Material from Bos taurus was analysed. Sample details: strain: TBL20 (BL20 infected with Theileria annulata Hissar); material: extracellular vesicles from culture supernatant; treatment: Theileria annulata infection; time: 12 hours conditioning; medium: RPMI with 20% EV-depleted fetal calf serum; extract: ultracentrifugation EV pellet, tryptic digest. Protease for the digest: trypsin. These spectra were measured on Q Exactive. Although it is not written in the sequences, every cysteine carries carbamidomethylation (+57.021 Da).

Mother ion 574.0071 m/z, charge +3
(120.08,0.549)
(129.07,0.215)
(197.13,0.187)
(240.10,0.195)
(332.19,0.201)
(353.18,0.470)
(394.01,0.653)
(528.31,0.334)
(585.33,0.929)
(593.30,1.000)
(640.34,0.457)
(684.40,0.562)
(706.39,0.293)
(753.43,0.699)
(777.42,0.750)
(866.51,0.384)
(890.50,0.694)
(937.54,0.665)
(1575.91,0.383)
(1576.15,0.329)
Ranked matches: {"TVRPGELLAVVGPVGAGK": "90%"}
Chemical formula: C77H134N22O22
Monoisotopic mass: 1719.0043 Da
Mass error: -2.8 ppm
Explained intensity: 47%
Measured neutral mass: 1718.999 Da
Specificity: one end was not made by the enzyme
Residues the ladder does not order: T1-E6, P13-V14, G15-K18
Peaks accounted for:
332.19: y4
528.31: y6
585.33: y7
684.40: y8
640.34: b6
753.43: b7
866.51: b8
937.54: b9
129.07: int(GA)
197.13: int(PV)